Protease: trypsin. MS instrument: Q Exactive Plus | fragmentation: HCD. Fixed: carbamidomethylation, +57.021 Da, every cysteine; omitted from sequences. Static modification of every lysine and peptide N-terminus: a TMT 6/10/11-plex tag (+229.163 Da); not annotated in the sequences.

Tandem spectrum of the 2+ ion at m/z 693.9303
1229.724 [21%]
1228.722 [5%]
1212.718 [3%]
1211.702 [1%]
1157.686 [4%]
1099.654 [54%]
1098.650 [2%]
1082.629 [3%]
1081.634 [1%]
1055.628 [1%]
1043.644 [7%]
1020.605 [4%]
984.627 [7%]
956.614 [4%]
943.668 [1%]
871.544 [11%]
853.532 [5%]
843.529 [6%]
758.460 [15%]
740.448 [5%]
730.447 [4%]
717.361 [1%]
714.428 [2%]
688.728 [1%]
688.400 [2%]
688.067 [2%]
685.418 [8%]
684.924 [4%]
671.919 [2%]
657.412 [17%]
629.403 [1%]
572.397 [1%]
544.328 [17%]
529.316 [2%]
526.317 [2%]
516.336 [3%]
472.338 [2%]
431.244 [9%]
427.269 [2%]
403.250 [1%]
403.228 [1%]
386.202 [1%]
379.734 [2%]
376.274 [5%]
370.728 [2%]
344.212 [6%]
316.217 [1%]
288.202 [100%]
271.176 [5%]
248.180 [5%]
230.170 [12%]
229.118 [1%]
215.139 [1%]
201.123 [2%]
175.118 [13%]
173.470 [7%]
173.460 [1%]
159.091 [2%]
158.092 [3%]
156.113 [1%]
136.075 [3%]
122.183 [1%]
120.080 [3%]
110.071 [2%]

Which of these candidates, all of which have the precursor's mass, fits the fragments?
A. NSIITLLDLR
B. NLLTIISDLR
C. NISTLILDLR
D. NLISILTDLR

A
The b and y ion matches total 16 for A, 8 for B, 13 for C and 10 for D.

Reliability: 0.99
Peak labels:
- 175.118: y1 +R
- 288.202: y2 +L
- 403.228: y3 +D
- 629.403: y5 +LL
- 730.447: y6 +T
- 843.529: y7 +I
- 956.614: y8 +I
- 1043.644: y9 +S
- 344.212: b1 +N
- 431.244: b2 +S
- 544.328: b3 +I
- 657.412: b4 +I
- 758.460: b5 +T
- 871.544: b6 +L
- 984.627: b7 +L
- 1099.654: b8 +D
- 158.092: y1-NH3
- 271.176: y2-NH3
- 386.202: y3-NH3
- 526.317: b3-H2O
- 740.448: b5-H2O
- 853.532: b6-H2O
- 1081.634: b8-H2O
- 1082.629: b8-NH3
- 316.217: a1
- 403.250: a2
- 516.336: a3
- 684.924: prec-H2O²⁺
- 685.418: prec-NH3²⁺
- 201.123: int. SI
- 215.139: int. IT
- 229.118: int. LD
- 230.170: cleaved tag